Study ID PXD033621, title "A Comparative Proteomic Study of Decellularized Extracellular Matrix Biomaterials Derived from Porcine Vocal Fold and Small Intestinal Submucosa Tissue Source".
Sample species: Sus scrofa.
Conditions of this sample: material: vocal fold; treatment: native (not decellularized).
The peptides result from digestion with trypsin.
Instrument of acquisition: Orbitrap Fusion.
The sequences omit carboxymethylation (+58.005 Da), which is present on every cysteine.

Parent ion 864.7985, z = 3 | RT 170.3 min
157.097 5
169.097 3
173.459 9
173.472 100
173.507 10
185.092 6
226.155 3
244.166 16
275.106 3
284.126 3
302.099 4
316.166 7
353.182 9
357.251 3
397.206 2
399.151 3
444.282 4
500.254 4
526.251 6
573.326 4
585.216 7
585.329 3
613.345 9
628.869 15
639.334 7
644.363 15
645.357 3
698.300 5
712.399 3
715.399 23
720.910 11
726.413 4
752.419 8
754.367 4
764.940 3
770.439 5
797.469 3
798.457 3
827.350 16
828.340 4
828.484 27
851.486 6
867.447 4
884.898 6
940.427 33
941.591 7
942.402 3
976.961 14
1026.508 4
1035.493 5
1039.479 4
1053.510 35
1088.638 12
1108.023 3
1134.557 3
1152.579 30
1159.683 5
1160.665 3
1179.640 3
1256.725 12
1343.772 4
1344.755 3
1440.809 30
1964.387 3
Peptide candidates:
1) N[+0.9840]ADPGELELIVPSPAFILAAESLPK, probability 0.98
Mods: deamidation on N1
Elemental formula: C119H190N26O38
Share of listed intensity explained: 62%
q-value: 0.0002
Stretches of unproven order: N1-D3, G5-E6, P12-S13, F16-I17, P24-K25
Identified fragments: 157.10 (internal-PS-CO), 169.10 (internal-PA), 185.09 (internal-PS), 226.16 (y2-H2O), 244.17 (y2), 284.13 (internal-ADP), 302.10 (b3), 316.17 (internal-PAF), 353.18 (internal-PSPA), 357.25 (y3), 397.21 (internal-PGEL), 399.15 (b4), 444.28 (y4), 500.25 (internal-PSPAF), 526.25 (internal-PGELE), 573.33 (y5), 585.22 (b6), 628.87 (y12++), 639.33 (internal-PGELEL), 644.36 (y6), 698.30 (b7), 712.40 (y14-NH3++), 715.40 (y7), 720.91 (y14++), 770.44 (y15++), 827.35 (b8), 828.48 (y8), 940.43 (b9), 1035.49 (b10-H2O), 1053.51 (b10), 1088.64 (y10), 1152.58 (b11), 1159.68 (y11), 1256.73 (y12), 1440.81 (y14)